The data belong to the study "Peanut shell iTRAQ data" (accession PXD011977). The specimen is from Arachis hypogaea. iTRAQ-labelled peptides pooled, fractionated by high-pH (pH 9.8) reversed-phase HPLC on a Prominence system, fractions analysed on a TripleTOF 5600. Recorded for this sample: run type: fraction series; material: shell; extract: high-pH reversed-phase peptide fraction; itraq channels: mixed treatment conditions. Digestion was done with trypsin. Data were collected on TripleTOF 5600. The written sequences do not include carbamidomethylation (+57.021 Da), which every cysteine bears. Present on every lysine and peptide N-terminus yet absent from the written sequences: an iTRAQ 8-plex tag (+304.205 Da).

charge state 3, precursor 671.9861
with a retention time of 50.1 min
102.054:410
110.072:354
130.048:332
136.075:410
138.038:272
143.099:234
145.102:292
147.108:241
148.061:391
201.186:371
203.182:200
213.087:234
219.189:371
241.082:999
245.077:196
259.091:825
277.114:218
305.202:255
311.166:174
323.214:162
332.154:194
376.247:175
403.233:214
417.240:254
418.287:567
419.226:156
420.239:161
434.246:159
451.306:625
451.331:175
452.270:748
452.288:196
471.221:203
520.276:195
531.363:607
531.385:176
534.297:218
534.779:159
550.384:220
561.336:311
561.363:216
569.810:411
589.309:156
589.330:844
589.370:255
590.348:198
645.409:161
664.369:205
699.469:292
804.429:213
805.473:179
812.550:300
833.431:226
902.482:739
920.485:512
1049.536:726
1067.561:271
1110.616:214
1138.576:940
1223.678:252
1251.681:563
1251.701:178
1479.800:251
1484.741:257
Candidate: FHPFSFALLDEEEE
Estimated probability: 0.99
Mods: only the fixed ones | Molecular formula: C87[13C]7H132N19[15N]O29 | Theoretical neutral mass: 2012.9674 Da | Explained intensity: 36% | Bonds covered: 9 of 13 | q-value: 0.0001 | Source protein: V-type proton ATPase subunit a (Ahy_B03g068060, A0A445A8H3) | Residues: 807-820
What each peak is: {"immonium E": 102.05, "immonium H": 110.07, "y1-H2O": 130.05, "y1": 148.06, "y2-H2O": 259.09, "b4^2+": 417.24, "internal-SFAL": 419.23, "b1": 452.29, "a2": 561.34, "b7^2+": 569.81, "b2": 589.33, "b5-H2O": 902.48, "b5": 920.49, "b6-H2O": 1049.54, "b6": 1067.56, "b8": 1251.68, "b10": 1479.80}